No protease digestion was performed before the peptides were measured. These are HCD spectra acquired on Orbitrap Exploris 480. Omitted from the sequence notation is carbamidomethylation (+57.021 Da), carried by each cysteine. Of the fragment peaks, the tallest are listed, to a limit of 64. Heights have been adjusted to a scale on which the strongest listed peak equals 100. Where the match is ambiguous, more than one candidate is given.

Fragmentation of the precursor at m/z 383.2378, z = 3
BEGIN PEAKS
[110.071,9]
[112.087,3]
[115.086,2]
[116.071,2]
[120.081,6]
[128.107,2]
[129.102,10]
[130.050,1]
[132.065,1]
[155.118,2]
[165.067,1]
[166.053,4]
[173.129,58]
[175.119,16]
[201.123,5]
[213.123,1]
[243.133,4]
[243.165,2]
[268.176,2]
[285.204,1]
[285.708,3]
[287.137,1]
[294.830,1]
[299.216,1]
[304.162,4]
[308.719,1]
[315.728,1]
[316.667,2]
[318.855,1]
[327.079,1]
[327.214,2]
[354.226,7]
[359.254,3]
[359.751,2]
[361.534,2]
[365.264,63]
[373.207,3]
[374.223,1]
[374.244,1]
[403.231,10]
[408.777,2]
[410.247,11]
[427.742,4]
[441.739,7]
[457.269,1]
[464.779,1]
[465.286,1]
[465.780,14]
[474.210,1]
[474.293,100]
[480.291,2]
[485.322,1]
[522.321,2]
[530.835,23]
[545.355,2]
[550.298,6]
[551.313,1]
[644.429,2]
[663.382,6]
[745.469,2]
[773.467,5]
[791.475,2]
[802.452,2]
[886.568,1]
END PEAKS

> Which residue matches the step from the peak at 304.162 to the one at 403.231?
The difference is 99.069, which corresponds to valine (V), residue mass 99.068.

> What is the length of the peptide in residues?
Its length is 9 residues.

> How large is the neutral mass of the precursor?
Neutral mass = 3 × (m/z − 1.00728) = 1146.692 Da.

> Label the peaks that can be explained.
y7++ 474.293
a2 173.129
y8++ 530.835
y1 175.119
y7-NH3++ 465.780
y6++ 410.247
y3 403.231
y8+++ 354.226
imm. F 120.081
y5 663.382
y4 550.298
b2 201.123
y2 304.162
imm. R-NH3 112.087
int. KRLF 545.355
y6-NH3 802.452
b6 745.469
b4++ 243.165
y8-NH3++ 522.321
y7-H2O++ 465.286
int. KR 285.204
b4 485.322
y2-NH3 287.137

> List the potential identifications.
SLKRLFVER [99%]